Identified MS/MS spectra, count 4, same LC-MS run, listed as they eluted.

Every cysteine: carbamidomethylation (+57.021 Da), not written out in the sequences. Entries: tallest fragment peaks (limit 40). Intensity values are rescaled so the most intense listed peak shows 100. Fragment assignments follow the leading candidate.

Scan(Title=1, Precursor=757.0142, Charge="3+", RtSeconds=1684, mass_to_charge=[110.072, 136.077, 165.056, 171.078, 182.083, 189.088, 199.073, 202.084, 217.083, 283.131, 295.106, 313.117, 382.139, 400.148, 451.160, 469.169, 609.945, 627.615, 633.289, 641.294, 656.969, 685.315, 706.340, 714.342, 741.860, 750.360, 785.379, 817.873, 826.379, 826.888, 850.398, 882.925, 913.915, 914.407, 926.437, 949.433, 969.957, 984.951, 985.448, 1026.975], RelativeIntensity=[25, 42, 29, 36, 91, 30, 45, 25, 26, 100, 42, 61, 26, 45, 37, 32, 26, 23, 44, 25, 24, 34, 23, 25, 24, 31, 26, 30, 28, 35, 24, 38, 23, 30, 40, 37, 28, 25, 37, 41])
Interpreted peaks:
- immonium H, 110.072
- immonium Y, 136.077
- y1, 182.083
- a2, 189.088
- b2-H2O, 199.073
- internal SN, 202.084
- b2, 217.083
- y2, 283.131
- b3-H2O, 313.117
- b4-H2O, 400.148
- y14-NH3++, 817.873
- y14++, 826.379
- y14++ isotope, 826.888
- y15++, 882.925
- b16-H2O++, 913.915
- b16-NH3++, 914.407
- y16++, 926.437
- b17-H2O++, 949.433
- y17++, 969.957
- b18-H2O++, 984.951
- b18-NH3++, 985.448
- y18++, 1026.975
Proposed peptide: ESNSSLQLQHHDTTHEAATY
Reliability: probable
Calculated monoisotopic mass: 2268.0043 Da | Organism: Homo sapiens

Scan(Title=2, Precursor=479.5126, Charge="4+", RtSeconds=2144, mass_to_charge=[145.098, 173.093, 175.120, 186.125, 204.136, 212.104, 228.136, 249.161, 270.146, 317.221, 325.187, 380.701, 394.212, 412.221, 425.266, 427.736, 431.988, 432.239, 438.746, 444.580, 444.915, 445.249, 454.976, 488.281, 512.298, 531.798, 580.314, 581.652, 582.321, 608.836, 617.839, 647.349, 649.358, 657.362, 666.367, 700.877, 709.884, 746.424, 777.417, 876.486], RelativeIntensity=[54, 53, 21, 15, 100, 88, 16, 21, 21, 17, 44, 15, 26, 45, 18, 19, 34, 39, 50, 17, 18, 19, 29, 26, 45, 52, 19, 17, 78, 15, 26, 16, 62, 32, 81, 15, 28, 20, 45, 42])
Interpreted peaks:
- a2, 145.098
- b2, 173.093
- y1, 175.120
- internal PN, 212.104
- internal NI, 228.136
- b3, 270.146
- internal PNI, 325.187
- y6-NH3++, 380.701
- internal PNIS, 412.221
- y3, 425.266
- y7++, 438.746
- y12+++, 444.580
- y12+++ isotope, 444.915
- y12+++ 2nd isotope, 445.249
- y8++, 488.281
- y4, 512.298
- y9++, 531.798
- internal PNISPA, 580.314
- y16+++, 581.652
- y10++, 582.321
- y11-H2O++, 608.836
- y11++, 617.839
- y5, 649.358
- y12-H2O++, 657.362
- y12++, 666.367
- y13-H2O++, 700.877
- y13++, 709.884
- y6, 777.417
- y7, 876.486
Proposed peptide: ATPNISPATSVVQHSHLR
Reliability: confident
Calculated monoisotopic mass: 1914.0072 Da | Organism: Homo sapiens

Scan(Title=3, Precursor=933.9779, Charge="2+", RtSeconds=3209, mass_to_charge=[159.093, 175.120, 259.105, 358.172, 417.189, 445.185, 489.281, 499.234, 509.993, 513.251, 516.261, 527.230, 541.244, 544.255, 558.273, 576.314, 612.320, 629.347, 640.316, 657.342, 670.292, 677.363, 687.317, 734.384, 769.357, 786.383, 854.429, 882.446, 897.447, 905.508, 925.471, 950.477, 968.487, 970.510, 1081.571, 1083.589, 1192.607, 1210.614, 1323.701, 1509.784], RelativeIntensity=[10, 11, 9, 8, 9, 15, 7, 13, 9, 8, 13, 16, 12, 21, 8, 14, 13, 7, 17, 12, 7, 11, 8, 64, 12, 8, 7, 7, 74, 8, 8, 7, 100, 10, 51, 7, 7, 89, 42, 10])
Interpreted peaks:
- immonium W, 159.093
- y1, 175.120
- internal SGN, 259.105
- b4, 358.172
- internal SGNW, 445.185
- y5, 489.281
- a5, 516.261
- b5-NH3, 527.230
- b5, 544.255
- y6, 576.314
- a6, 629.347
- b6-NH3, 640.316
- b6, 657.342
- y7, 677.363
- y8, 734.384
- b7-NH3, 769.357
- b7, 786.383
- b8-NH3, 882.446
- y9, 897.447
- p-NH3++, 925.471
- y10-H2O, 950.477
- y10, 968.487
- b9, 970.510
- y11, 1081.571
- y12-H2O, 1192.607
- y12, 1210.614
- y13, 1323.701
- y14, 1509.784
Proposed peptide: VSGNWIEIAYGTSSGAVR
Reliability: confident
Calculated monoisotopic mass: 1865.9272 Da | Organism: Homo sapiens

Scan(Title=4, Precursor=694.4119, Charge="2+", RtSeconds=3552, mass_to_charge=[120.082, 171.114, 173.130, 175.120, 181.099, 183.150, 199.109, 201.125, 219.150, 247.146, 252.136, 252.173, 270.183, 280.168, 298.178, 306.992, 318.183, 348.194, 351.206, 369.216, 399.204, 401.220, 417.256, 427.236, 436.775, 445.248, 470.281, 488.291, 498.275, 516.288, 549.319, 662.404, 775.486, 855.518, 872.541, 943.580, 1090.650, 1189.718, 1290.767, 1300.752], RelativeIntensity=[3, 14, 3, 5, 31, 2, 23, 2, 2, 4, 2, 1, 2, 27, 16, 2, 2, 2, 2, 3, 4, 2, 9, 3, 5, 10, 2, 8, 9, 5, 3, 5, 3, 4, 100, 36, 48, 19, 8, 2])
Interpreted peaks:
- immonium F, 120.082
- a2, 171.114
- internal TV-CO, 173.130
- y1, 175.120
- b2-H2O, 181.099
- b2, 199.109
- internal TV, 201.125
- internal VF-CO, 219.150
- internal VF, 247.146
- a3, 270.183
- b3-H2O, 280.168
- b3, 298.178
- internal VFA, 318.183
- internal TVF, 348.194
- a4, 417.256
- b4-H2O, 427.236
- y7++, 436.775
- b4, 445.248
- a5, 488.291
- b5-H2O, 498.275
- b5, 516.288
- y4, 549.319
- y5, 662.404
- y6, 775.486
- y7-NH3, 855.518
- y7, 872.541
- y8, 943.580
- y9, 1090.650
- y10, 1189.718
- y11, 1290.767
Proposed peptide: PTVFAPILNFLR
Reliability: confident
Calculated monoisotopic mass: 1386.8024 Da | Organism: Homo sapiens

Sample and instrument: Origin (species): Homo sapiens. Acquired with HCD fragmentation.